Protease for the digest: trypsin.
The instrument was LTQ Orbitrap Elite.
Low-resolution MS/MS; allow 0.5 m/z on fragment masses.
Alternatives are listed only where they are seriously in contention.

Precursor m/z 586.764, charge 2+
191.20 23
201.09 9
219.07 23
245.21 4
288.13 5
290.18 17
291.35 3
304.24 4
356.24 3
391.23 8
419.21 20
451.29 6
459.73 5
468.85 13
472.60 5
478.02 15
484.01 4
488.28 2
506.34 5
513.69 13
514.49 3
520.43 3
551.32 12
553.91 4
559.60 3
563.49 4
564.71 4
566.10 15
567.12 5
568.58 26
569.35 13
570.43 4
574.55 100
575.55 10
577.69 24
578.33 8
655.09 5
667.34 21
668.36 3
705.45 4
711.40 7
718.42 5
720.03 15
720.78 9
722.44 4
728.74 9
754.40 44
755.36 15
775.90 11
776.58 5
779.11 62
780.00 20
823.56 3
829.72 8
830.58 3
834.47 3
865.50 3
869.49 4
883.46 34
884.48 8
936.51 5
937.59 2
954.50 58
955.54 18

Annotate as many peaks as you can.
304.24 = y2 | 451.29 = y3 | 667.34 = y5 | 754.40 = y6 | 883.46 = y7 | 954.50 = y8 | 478.02 = y8++ | 551.32 = y9++ | 219.07 = b2 | 290.18 = b3 | 419.21 = b4 | 506.34 = b5 | 722.44 = b7 | 869.49 = b8 | 936.51 = y8-H2O | 468.85 = y8-H2O++ | 201.09 = b2-H2O | 488.28 = b5-H2O | 191.20 = a2 | 391.23 = a4 | 577.69 = precursor-H2O++ | 668.36 = y5 isotope | 755.36 = y6 isotope | 884.48 = y7 isotope | 937.59 = y8-H2O isotope | 955.54 = y8 isotope

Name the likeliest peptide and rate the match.
AFAESTDFER (confident, 99%)